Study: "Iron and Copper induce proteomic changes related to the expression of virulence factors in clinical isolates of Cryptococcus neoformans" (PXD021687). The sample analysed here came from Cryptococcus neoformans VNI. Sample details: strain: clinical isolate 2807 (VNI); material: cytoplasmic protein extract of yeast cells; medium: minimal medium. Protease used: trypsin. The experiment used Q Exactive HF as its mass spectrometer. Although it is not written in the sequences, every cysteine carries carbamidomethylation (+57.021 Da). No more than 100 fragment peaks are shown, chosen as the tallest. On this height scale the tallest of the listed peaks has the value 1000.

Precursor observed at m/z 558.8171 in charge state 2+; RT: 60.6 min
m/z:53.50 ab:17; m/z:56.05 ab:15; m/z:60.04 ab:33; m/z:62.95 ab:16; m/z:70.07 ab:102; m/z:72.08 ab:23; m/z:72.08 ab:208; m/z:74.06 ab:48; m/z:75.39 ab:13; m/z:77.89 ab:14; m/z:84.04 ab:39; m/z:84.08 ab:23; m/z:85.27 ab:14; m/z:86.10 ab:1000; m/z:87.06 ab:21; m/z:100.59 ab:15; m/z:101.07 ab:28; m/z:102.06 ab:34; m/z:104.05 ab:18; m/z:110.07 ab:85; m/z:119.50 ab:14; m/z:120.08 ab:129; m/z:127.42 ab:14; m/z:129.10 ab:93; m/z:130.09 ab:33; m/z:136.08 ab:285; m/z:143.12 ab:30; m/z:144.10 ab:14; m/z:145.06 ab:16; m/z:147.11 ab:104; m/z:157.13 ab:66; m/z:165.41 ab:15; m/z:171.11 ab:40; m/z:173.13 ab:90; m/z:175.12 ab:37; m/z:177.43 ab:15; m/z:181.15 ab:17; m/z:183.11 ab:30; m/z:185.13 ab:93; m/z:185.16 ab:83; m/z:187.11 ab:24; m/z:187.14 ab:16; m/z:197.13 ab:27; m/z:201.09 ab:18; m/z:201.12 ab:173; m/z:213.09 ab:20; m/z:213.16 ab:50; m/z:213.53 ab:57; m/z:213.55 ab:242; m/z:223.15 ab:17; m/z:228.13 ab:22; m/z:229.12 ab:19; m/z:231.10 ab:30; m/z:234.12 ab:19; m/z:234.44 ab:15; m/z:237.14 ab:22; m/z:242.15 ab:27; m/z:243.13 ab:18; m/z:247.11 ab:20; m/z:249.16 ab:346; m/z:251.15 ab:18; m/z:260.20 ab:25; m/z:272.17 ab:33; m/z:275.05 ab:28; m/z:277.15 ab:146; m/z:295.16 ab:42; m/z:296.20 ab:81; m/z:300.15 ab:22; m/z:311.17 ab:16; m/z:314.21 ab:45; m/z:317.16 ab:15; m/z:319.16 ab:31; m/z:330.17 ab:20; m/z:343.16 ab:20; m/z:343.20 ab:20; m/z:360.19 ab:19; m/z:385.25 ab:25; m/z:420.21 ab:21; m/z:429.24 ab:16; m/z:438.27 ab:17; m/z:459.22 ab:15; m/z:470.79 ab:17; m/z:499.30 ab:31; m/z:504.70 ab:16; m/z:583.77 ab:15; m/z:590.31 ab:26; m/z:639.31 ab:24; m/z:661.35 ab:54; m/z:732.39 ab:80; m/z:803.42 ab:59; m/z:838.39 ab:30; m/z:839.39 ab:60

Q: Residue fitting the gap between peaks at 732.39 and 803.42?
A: The spacing comes out at 71.03. That corresponds to alanine (A), residue mass 71.04.

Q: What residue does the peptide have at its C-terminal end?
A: The residue is lysine (K).

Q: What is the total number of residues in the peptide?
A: Residue count: 11.

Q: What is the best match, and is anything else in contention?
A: ISIAAAESNLK - high

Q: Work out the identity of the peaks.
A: 147.11: y1, 260.20: y2, 590.31: y5, 661.35: y6, 732.39: y7, 803.42: y8, 201.12: b2, 314.21: b3, 385.25: b4, 129.10: y1-H2O, 130.09: y1-NH3, 183.11: b2-H2O, 296.20: b3-H2O, 438.27: b5-H2O, 173.13: a2, 343.16: internal AAAE, 343.20: internal SIAA, 60.04: imm. S, 84.04: imm. E-H2O, 84.08: imm. K-NH3, 86.10: imm. L/I, 87.06: imm. N, 102.06: imm. E